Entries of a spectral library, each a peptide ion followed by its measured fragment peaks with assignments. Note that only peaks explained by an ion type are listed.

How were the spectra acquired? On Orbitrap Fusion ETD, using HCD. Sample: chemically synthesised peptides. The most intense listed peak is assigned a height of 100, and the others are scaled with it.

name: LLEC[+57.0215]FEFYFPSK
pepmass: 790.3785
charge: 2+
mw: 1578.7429
mzs: [331.197, 199.180, 120.081, 227.175, 478.268, 1064.516, 788.404, 147.113, 129.102, 1353.587, 917.445, 1224.546, 136.075, 243.136, 234.143, 641.325, 424.184, 479.264, 102.055, 437.149, 215.138, 403.161, 185.092, 130.086, 217.134, 245.129, 356.220]
intensities: [100, 96, 62, 59, 36, 35, 32, 31, 31, 30, 28, 28, 28, 24, 20, 10, 10, 9, 9, 8, 8, 8, 8, 8, 7, 7, 7]
ann: ["y3+", "a2+", "immonium F", "b2+", "y4+", "y8+", "y6+", "y1+", "y1-H2O+", "y10+", "y7+", "y9+", "immonium Y", "internal LE", "y2+", "y5+", "internal FEF", "y4+ iso1", "immonium E", "internal EC[+57.0215]F", "internal LE-CO", "internal LEC[+57.0215]", "internal PS", "y1-NH3+", "internal FP-CO", "internal FP", "b3+"]
Chance of being right: 0.99

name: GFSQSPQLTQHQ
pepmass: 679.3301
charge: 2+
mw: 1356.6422
mzs: [851.437, 938.468, 177.102, 216.098, 513.242, 284.135, 120.081, 205.097, 426.227, 626.328, 292.130, 507.216, 1153.559, 110.071, 303.130, 705.368, 670.319, 460.731, 524.768, 101.071, 489.208, 737.363, 226.119, 187.143, 1049.511, 833.419, 215.138, 469.739, 412.191, 147.076, 266.125, 402.177, 920.457, 274.120, 754.379, 395.169, 1066.527, 834.404, 339.206]
intensities: [100, 49, 32, 25, 22, 20, 19, 19, 16, 14, 13, 12, 11, 11, 9, 9, 8, 7, 7, 6, 6, 6, 6, 5, 5, 4, 3, 3, 3, 3, 3, 3, 3, 3, 2, 2, 2, 2, 2]
ann: ["y7+", "y8+", "a2+", "internal SQ", "y4+", "y2+", "immonium F", "b2+", "y7++", "y5+", "b3+", "b5+", "y10+", "immonium H", "internal SQS", "internal PQLTQH", "precursor-H2O++", "y8-H2O++", "y9-H2O++", "immonium Q", "b5-H2O+", "y6-NH3+", "internal PQ", "internal LT-CO", "y9-NH3+", "y7-H2O+", "internal LT", "y8++", "y3+", "y1+", "y2-H2O+", "b4-H2O+", "y8-H2O+", "b3-H2O+", "y6+", "y3-NH3+", "y9+", "y7-NH3+", "internal PQL"]
Chance of being right: 0.99

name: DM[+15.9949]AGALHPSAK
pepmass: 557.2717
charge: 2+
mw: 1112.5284
mzs: [851.474, 402.234, 263.069, 780.436, 525.274, 539.294, 652.378, 499.759, 712.308, 199.071, 334.106, 723.419, 548.270, 462.167, 548.759, 129.102, 110.071, 147.113, 684.317, 575.254, 270.109, 426.239, 648.307, 521.285, 305.184, 391.130, 500.254, 384.224, 130.087, 398.167, 511.256, 379.208, 467.759, 316.096, 218.150, 896.389]
intensities: [100, 72, 66, 65, 59, 23, 21, 18, 17, 16, 15, 15, 13, 12, 12, 11, 10, 9, 9, 8, 8, 7, 7, 5, 4, 4, 4, 3, 3, 3, 3, 3, 3, 3, 2, 2]
ann: ["y9+", "y4+", "b2+", "y8+", "precursor-CH4SO++", "y5+", "y6+", "y10++", "b7+", "b2-CH4SO+", "b3+", "y7+", "precursor-H2O++", "b5+", "precursor-NH3++", "y1-H2O+", "immonium H", "y1+", "a7+", "b6+", "b3-CH4SO+", "y9++", "b7-CH4SO+", "y5-H2O+", "y3+", "b4+", "y10++ iso1", "y4-H2O+", "y1-NH3+", "b5-CH4SO+", "b6-CH4SO+", "internal GALH", "y10-CH4SO++", "b3-H2O+", "y2+", "b9+"]
Chance of being right: 0.99

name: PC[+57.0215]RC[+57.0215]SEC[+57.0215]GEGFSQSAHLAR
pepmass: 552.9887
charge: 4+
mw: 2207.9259
mzs: [654.368, 537.277, 496.300, 548.736, 630.309, 548.482, 704.632, 435.234, 475.665, 120.081, 395.652, 869.458, 359.240, 567.337, 597.206, 710.326, 568.695, 248.652, 790.292, 110.071, 782.426, 246.156, 670.742, 601.799, 508.769, 597.717, 504.179, 175.120, 476.174, 651.296, 331.133, 133.043, 592.798, 812.805, 284.173, 327.690, 216.098]
intensities: [100, 84, 77, 72, 68, 68, 64, 60, 58, 55, 54, 46, 46, 43, 41, 41, 38, 35, 35, 31, 31, 27, 26, 25, 25, 22, 21, 21, 18, 17, 17, 17, 15, 15, 15, 14, 9]
ann: ["y6+", "y10++", "y4+", "precursor-NH3++++", "y12++", "precursor-H2O++++", "y18+++", "y8++", "b7++", "immonium F", "b6++", "y8+", "y3+", "y5+", "b10++", "y13++", "b9++", "y4++", "b6+", "immonium H", "y7+", "y2+", "b11++", "y11++", "y9++", "b10++ iso1", "b8++", "y1+", "b7++ iso1", "y17+++", "b5++", "immonium C(cam)", "y11-H2O++", "b14-H2O++", "y5++", "y6++", "internal SQ"]
Chance of being right: 0.99

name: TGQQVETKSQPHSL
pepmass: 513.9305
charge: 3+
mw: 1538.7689
mzs: [719.867, 618.817, 563.300, 682.845, 618.320, 453.244, 627.328, 159.076, 668.338, 504.762, 131.081, 507.931, 682.356, 101.071, 449.244, 1026.527, 711.360, 110.071, 691.360, 897.474, 435.231, 508.258, 235.119, 287.134, 186.088, 415.194, 201.124, 496.248, 219.134, 1125.595, 461.242, 796.428, 554.292]
intensities: [100, 87, 77, 69, 55, 54, 53, 49, 46, 44, 42, 38, 38, 37, 36, 32, 31, 31, 27, 24, 24, 23, 22, 21, 20, 18, 18, 18, 18, 11, 11, 11, 10]
ann: ["y13++", "y11-NH3++", "y10++", "y12-NH3++", "y11-H2O++", "y4+", "y11++", "b2+", "y6+", "y9-H2O++", "a2+", "precursor-H2O+++", "y12-H2O++", "immonium Q", "y8++", "y9+", "y13-NH3++", "immonium H", "y12++", "y8+", "y4-H2O+", "precursor-NH3+++", "internal PH", "b3+", "internal GQ", "b4+", "y2-H2O+", "b5-H2O+", "y2+", "y10+", "y12+++", "y7+", "y10-H2O++"]
Chance of being right: 0.99